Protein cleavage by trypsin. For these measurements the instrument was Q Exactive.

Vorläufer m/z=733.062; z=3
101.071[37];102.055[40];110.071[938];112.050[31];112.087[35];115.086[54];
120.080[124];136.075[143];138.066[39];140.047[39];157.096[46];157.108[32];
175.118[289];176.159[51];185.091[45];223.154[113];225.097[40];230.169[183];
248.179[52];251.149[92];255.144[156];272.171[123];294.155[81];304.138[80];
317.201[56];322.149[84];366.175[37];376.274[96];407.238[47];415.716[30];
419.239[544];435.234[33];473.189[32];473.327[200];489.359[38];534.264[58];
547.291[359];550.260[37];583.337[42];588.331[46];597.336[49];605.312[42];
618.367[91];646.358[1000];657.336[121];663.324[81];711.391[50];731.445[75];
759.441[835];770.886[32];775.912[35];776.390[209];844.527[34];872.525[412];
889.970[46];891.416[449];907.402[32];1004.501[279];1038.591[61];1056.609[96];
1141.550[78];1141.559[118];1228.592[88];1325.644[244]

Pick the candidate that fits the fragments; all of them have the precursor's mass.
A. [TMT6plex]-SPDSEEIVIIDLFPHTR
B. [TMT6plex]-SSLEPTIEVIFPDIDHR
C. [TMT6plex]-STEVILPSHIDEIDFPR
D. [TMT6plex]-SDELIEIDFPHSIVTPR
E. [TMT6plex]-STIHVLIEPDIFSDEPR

Answer: C ([TMT6plex]-STEVILPSHIDEIDFPR). For the b and y ions, the match counts are 3 for A, 3 for B, 21 for C, 3 for D and 3 for E.

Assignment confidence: 0.99
Fragment ions: b(4) at 646.358; imm(H) at 110.071; b(5) at 759.441; y(3) at 419.239; y(7) at 891.416; b(6) at 872.525; b(3) at 547.291; y(1) at 175.118; y(8) at 1004.501; y(11) at 1325.644; y(6) at 776.390; tag ion at 230.169; y(2)-NH3 at 255.144; imm(F) at 120.080; y(2) at 272.171; y(9) at 1141.559; int(HI-CO) at 223.154; b(8) at 1056.609; int(HI) at 251.149; a(4) at 618.367; y(10) at 1228.592; int(PSH) at 322.149; y(11)²⁺ at 663.324; int(PSH-H2O) at 304.138; a(5) at 731.445; b(8)-H2O at 1038.591; y(4) at 534.264; b(1) at 317.201; b(11)²⁺ at 711.391; b(9)²⁺ at 597.336; b(14)²⁺ at 889.970; b(9)-H2O²⁺ at 588.331; int(PS-CO) at 157.096; int(PS) at 185.091; imm(E) at 102.055; int(SH) at 225.097; int(HID) at 366.175; int(PSHID) at 550.260; b(12)²⁺ at 775.912; imm(R-NH3) at 112.087; a(6) at 844.527; int(LPSH) at 435.234; int(DEID) at 473.189; y(1)-H2O at 157.108